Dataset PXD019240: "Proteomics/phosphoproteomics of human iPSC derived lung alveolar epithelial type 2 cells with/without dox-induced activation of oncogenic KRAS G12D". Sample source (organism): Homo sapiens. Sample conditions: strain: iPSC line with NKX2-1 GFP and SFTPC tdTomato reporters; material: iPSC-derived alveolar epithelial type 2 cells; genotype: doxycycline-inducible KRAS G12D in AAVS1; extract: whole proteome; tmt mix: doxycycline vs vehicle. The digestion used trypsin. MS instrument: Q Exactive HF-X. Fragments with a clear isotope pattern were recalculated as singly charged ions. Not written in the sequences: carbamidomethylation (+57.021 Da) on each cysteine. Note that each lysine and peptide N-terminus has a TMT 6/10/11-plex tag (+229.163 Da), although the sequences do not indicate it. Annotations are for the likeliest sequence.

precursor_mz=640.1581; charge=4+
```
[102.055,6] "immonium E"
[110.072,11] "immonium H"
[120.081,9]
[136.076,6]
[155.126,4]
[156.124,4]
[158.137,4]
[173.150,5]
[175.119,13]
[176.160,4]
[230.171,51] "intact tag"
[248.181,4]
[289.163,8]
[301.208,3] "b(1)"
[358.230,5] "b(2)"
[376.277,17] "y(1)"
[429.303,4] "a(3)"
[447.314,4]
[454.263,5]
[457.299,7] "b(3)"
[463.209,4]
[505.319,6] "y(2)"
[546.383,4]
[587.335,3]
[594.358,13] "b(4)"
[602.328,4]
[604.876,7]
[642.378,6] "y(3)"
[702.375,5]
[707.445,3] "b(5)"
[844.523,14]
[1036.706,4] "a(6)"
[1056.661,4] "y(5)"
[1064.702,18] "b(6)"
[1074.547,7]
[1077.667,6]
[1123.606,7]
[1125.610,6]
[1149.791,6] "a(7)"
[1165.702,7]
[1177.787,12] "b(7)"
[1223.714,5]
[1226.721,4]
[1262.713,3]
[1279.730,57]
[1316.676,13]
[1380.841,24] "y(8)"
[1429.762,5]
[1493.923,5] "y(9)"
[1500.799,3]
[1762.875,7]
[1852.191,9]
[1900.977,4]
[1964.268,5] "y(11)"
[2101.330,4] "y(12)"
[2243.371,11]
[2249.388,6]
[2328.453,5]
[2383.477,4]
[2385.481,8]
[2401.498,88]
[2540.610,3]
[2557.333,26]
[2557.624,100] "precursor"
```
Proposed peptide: AGVHIKLPNLGKHEK
Confidence: 0.99
Formula: C106[13C]16H205N27[15N]4O27
Error: -0.3 ppm
Backbone bonds with an ion: 11 of 14
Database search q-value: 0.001
Taxon: Homo sapiens
Measured neutral mass: 2556.603 Da
Stretches of unproven order: P8-L10, G11-K12